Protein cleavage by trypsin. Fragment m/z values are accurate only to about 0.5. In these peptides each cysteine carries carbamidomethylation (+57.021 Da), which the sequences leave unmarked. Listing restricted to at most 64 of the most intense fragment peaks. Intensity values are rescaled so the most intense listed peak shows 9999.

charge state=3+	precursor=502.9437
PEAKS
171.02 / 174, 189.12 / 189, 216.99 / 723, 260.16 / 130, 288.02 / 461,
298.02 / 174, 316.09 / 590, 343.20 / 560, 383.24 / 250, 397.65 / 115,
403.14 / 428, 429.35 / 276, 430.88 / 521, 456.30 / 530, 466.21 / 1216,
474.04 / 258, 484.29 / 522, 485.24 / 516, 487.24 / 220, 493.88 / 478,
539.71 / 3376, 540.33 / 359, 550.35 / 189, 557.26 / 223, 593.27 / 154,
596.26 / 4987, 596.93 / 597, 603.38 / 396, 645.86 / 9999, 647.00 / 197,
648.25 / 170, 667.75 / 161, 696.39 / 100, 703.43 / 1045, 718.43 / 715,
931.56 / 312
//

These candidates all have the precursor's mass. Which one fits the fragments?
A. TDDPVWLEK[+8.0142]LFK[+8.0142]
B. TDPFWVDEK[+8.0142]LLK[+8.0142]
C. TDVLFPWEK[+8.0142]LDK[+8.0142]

Choice C, TDVLFPWEK[+8.0142]LDK[+8.0142].

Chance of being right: 99%
Ions assigned:
- 216.99: b2
- 288.02: a3
- 316.09: b3
- 383.24: y3
- 429.35: b4
- 466.21: y7(2+)
- 539.71: y8(2+)
- 596.26: y9(2+)
- 645.86: y10(2+)
- 703.43: y11(2+)
- 931.56: y7